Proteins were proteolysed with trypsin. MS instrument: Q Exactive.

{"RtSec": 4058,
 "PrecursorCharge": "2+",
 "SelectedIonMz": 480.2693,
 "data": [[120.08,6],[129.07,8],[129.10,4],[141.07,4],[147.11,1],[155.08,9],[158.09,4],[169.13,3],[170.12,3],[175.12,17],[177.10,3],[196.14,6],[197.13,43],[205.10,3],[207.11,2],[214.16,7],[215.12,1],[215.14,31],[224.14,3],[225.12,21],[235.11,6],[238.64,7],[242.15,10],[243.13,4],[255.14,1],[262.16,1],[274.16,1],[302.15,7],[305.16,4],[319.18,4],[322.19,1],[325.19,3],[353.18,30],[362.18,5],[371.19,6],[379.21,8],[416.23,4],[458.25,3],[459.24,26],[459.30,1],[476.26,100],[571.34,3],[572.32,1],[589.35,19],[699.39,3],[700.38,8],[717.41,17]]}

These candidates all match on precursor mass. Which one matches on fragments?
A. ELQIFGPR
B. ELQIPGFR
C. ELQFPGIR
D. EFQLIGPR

(B)
Matched b and y ions: 7 for A, 9 for B, 5 for C and 1 for D.

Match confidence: 99%
Peak identities: 476.26 -> y4 | 215.14 -> a2 | 353.18 -> b3-H2O | 459.24 -> y4-NH3 | 225.12 -> b2-H2O | 589.35 -> y5 | 717.41 -> y6 | 175.12 -> y1 | 242.15 -> int(LQ) | 155.08 -> int(PG) | 700.38 -> y6-NH3 | 379.21 -> y3 | 214.16 -> int(LQ-CO) | 238.64 -> y4^2 | 302.15 -> int(PGF) | 120.08 -> imm. F | 371.19 -> b3 | 362.18 -> y3-NH3 | 158.09 -> y1-NH3 | 305.16 -> y2-NH3 | 243.13 -> b2 | 458.25 -> y4-H2O | 205.10 -> int(GF) | 177.10 -> int(GF-CO) | 572.32 -> y5-NH3 | 322.19 -> y2